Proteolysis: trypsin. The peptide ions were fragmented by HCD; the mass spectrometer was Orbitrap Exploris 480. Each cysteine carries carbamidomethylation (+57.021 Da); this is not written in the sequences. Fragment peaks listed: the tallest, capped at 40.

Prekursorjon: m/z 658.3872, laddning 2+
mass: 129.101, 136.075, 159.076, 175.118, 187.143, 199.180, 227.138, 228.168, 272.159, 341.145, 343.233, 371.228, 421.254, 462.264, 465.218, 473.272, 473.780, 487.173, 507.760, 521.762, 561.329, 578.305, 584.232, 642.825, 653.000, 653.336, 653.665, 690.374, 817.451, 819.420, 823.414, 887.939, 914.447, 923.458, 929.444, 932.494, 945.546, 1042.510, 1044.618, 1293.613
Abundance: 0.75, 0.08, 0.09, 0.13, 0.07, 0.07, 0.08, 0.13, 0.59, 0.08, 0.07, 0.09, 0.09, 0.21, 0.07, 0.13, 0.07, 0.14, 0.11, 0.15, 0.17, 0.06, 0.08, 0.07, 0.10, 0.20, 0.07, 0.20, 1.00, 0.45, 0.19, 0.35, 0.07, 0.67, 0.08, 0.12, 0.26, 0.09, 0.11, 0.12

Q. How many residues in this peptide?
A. The peptide has 12 residues.

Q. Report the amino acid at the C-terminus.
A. It is arginine (R).

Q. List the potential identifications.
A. SALVKPAIDVFR, probability 0.99

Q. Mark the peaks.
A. b2 at 159.076, y1 at 175.118, b3 at 272.159, a4 at 343.233, b4 at 371.228, y3 at 421.254, y8(2+) at 473.272, y7 at 817.451, y8 at 945.546, y9 at 1044.618

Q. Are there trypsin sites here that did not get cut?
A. Zero.

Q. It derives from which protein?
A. Integrator complex subunit 5 (ints-5, Q9U267), residues 59 to 70.

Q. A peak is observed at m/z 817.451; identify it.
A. The identity of the m/z 817.451 peak is y7: the last 7 residues (PAIDVFR), charge 1+.

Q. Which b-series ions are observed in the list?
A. b2, b3 and b4.